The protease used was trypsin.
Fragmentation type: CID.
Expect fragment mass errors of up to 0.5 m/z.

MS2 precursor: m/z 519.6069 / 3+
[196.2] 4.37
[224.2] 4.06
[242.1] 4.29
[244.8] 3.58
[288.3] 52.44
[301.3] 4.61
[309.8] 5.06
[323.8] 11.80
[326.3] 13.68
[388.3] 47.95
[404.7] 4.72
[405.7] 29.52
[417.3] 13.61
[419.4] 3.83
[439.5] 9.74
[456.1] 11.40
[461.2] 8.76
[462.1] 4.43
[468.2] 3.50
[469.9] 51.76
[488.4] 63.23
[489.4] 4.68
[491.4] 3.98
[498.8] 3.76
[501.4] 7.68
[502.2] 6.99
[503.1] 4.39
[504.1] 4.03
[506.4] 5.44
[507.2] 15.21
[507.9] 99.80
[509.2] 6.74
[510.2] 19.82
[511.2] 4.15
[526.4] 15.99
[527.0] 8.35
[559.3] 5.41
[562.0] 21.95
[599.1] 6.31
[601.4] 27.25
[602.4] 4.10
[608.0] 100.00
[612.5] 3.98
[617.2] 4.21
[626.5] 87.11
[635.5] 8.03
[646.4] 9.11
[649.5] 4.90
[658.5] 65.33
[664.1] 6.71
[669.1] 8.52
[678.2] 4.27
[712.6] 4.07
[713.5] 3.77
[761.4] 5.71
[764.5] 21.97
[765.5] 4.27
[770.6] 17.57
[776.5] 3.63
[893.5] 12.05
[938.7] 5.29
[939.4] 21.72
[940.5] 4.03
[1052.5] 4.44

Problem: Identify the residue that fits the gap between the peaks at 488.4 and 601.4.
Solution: Peak-to-peak difference 113.0; matches leucine or isoleucine (L/I), residue mass 113.1.

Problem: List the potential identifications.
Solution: QLTPSHEYIAELR - very high

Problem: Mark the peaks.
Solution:
224.2	b2-H2O+
242.1	b2+
244.8	y4++
288.3	y2+
301.3	y5++
323.8	b6-H2O++
326.3	b3-NH3+
388.3	b7-H2O++
405.7	y10+++
417.3	y3+
439.5	y11+++
469.9	b8-H2O++
488.4	y4+
489.4	y4+ isotope
526.4	b9-H2O++
559.3	y9++
562.0	b10-H2O++
601.4	y5+
602.4	y5+ isotope
608.0	y10++
626.5	b11-H2O++
635.5	b11++
646.4	b6-H2O+
658.5	y11++
764.5	y6+
765.5	y6+ isotope
776.5	b7-NH3+
893.5	y7+
939.4	b8-NH3+
940.5	b8-NH3+ isotope

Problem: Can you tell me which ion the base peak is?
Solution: The m/z 608.0 peak is y10++, meaning the last 10 residues (PSHEYIAELR), charge 2+.

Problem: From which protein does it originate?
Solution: Alpha-aminoadipic semialdehyde synthase, mitochondrial (CGI_10022642, K1Q1Q9), residues 436 to 448.

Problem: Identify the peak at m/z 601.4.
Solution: What appears at m/z 601.4 is y5+, namely the last 5 residues (IAELR), charge 1+.

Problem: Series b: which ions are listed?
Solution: b2 and b11.